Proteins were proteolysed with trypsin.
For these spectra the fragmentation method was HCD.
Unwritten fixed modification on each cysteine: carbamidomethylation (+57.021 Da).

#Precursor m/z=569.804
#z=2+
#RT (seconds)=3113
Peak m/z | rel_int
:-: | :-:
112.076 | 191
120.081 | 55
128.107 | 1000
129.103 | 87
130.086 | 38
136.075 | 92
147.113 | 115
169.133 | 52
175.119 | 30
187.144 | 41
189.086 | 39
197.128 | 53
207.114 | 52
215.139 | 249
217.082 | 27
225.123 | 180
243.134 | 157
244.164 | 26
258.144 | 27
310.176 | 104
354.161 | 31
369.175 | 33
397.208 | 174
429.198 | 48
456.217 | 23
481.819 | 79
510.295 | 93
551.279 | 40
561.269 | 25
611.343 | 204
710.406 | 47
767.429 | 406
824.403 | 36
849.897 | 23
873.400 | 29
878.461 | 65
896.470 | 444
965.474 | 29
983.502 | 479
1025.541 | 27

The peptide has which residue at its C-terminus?
K, lysine.

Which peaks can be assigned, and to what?
147.113: y1, 310.176: y2, 397.208: y3, 510.295: y4, 611.343: y5, 710.406: y6, 767.429: y7, 896.470: y8, 983.502: y9, 243.134: b2, 429.198: b4, 129.103: y1-H2O, 130.086: y1-NH3, 878.461: y8-H2O, 225.123: b2-H2O, 354.161: b3-H2O, 128.107: a1, 215.139: a2, 189.086: internal SE-CO, 217.082: internal SE, 258.144: internal GVT, 136.075: immonium Y

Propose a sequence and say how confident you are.
[+42.0106]-LSEGVTISYK [0.99]

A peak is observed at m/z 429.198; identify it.
That's b4 at m/z 429.198, in other words the first 4 residues (LSEG), charge 1+.

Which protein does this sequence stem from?
Integrin beta-1 (ITGB1, P05556), residues 389 to 398.

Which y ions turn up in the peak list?
y1, y2, y3, y4, y5, y6, y7, y8 and y9.

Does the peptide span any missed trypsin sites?
Zero missed sites.